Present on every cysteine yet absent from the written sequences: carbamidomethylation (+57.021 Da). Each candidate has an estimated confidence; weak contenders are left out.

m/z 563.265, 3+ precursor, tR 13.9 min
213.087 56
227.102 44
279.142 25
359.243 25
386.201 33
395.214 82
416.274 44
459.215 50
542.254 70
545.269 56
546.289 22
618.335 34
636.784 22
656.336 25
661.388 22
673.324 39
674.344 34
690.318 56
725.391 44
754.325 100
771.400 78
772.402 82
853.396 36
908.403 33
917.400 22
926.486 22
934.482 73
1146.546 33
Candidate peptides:
1. RTHM(+15.99)PDYPEEGALR	90%
Molecular formula: C71H110N22O24S
Calculated monoisotopic mass: 1686.7784 Da
Backbone bonds with an ion: 6 of 13
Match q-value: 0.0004
Ion assignments: 359.243 y3+, 674.344 y6+, 771.400 y7+, 386.201 y7++, 1146.546 y10+, 395.214 b3+, 542.254 b4+, 754.325 b6+, 917.400 b7+, 656.336 y6-H2O+, 459.215 y8-NH3++, 853.396 b7-CH4SO+, 213.087 int(PD), 227.102 int(PE)

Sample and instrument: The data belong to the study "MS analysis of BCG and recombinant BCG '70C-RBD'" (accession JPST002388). The sample: organism: Mycobacterium bovis BCG; medium: Sauton medium; extract: SDS-PAGE gel band, in-gel trypsin digest. The proteins had been digested by trypsin. The spectra were recorded on TripleTOF 5600.